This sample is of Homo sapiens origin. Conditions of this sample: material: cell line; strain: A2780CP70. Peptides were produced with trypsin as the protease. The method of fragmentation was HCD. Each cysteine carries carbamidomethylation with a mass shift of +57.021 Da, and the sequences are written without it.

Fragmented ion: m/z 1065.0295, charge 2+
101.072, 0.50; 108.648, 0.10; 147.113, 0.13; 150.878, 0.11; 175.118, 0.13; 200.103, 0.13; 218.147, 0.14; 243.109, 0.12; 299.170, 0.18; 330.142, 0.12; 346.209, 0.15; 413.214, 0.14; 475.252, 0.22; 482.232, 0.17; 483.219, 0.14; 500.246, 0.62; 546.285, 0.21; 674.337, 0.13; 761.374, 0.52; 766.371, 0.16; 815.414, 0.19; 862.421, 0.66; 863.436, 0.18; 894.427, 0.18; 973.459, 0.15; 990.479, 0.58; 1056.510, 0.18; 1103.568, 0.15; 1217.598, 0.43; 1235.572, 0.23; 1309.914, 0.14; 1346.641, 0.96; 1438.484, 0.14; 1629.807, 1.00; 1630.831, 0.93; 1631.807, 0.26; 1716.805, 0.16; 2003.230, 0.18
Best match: VAQNSPSVENIQTSQAEQAK
Probability: 0.99
PTMs: none; Formula: C87H145N27O35; Precursor error: +2.3 ppm; Share of listed intensity explained: 76%; Bonds covered: 15 of 19; From protein: PHD finger protein 3 (PHF3, Q92576); Residues: 1718-1737; Protein's organism: Homo sapiens; Precursor neutral mass: 2128.044 Da
Explained peaks: 101.072: imm Q; 147.113: y1; 200.103: AQ internal; 218.147: y2; 243.109: QN internal; 299.170: b3; 330.142: QNS internal; 346.209: y3; 413.214: b4; 475.252: y4; 482.232: b5-H2O; 483.219: b5-NH3; 500.246: b5; 546.285: y5; 674.337: y6; 761.374: y7; 766.371: b8-NH3; 815.414: y15++; 862.421: y8; 894.427: b9-H2O; 973.459: y9-NH3; 990.479: y9; 1056.510: precursor-NH3++; 1103.568: y10; 1217.598: y11; 1346.641: y12; 1629.807: y15